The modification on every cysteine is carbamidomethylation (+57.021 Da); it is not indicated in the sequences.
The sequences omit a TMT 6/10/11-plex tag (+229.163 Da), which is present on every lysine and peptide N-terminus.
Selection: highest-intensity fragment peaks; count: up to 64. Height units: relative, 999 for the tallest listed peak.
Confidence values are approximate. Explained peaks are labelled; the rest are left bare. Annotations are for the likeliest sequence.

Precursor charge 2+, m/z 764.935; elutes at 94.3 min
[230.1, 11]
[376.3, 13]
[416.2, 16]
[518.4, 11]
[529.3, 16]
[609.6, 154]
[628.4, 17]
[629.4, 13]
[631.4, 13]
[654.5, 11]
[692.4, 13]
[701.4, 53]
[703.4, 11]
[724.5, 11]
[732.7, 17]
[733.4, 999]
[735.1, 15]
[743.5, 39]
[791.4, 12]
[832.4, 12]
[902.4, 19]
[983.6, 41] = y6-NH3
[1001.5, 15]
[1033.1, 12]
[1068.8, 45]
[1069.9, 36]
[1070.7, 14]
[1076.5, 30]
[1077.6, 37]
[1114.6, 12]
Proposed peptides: {"WIVSQM[Oxidation]YK": "90%"}
Protein's organism: Homo sapiens
Measured neutral mass: 1527.855 Da
Order taken from the database: W1-K8

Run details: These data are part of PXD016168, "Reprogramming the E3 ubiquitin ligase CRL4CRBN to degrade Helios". The biological material was derived from Homo sapiens. The sample: run type: fraction series; strain: Jurkat; material: cells; health: T-cell acute lymphoblastic leukemia cell line; time: 4 hours; tmt channels: vehicle (DMSO) x3, ALV1 1 µM, ALV2 1 µM; fraction: 6. Proteins were subjected to digestion with trypsin. Spectra from Orbitrap Fusion Lumos, fragmentation method CID. Low-resolution MS/MS; allow 0.5 m/z on fragment masses.